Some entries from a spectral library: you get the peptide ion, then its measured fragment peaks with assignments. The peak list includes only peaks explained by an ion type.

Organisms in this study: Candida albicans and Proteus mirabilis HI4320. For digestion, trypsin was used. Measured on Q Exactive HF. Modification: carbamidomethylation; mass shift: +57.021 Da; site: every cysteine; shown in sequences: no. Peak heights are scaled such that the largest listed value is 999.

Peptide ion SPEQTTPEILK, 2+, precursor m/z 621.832
(129.102 427) [y1-H2O+]
(130.086 378) [y1-NH3+]
(147.113 540) [y1+]
(157.097 999) [a2+]
(167.081 90) [b2-H2O+]
(185.092 778) [b2+]
(199.108 398) [int(TP)]
(212.103 132) [int(QT-H2O)]
(227.103 993) [int(PE)]
(230.113 147) [int(QT)]
(240.099 152) [int(EQ-H2O)]
(242.186 59) [y2-H2O+]
(258.107 94) [int(EQ)]
(260.197 387) [y2+]
(296.124 254) [b3-H2O+]
(313.151 63) [int(QTT-H2O)]
(314.134 330) [b3+]
(328.149 136) [int(TPE)]
(331.161 188) [int(QTT)]
(340.187 556) [int(PEI)]
(355.160 252) [int(PEQ)]
(373.281 261) [y3+]
(424.185 127) [b4-H2O+]
(429.198 75) [int(TTPE)]
(442.193 170) [b4+]
(453.273 154) [int(PEIL)]
(502.321 69) [y4+]
(557.255 77) [int(PEQTT)]
(578.319 60) [y10++]
(599.376 844) [y5+]
(626.279 108) [b6-H2O+]
(644.291 70) [b6+]
(700.424 227) [y6+]
(801.471 344) [y7+]
(912.507 178) [y8-NH3+]
(929.531 166) [y8+]
(1058.571 154) [y9+]
P(correct): 99%

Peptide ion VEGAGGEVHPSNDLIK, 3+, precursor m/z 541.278
(129.066 89) [int(GA)]
(129.102 362) [y1-H2O+]
(130.086 384) [y1-NH3+]
(147.113 437) [y1+]
(187.072 141) [int(EG)]
(187.144 999) [y3++]
(201.123 981) [a2+]
(229.118 349) [b2+]
(235.119 103) [int(HP)]
(243.109 105) [int(GAGG)]
(244.092 105) [int(GGE)]
(258.109 65) [int(EGA)]
(260.198 165) [y2+]
(286.140 95) [b3+]
(299.136 76) [int(PSN)]
(315.129 67) [int(EGAG)]
(373.282 70) [y3+]
(414.160 271) [int(PSND)]
(527.244 198) [int(PSNDL)]
(640.331 72) [int(PSNDLI)]
(689.383 92) [y6+]
(786.438 572) [y7+]
(923.488 117) [y8+]
(1134.517 82) [b12+]
P(correct): 99%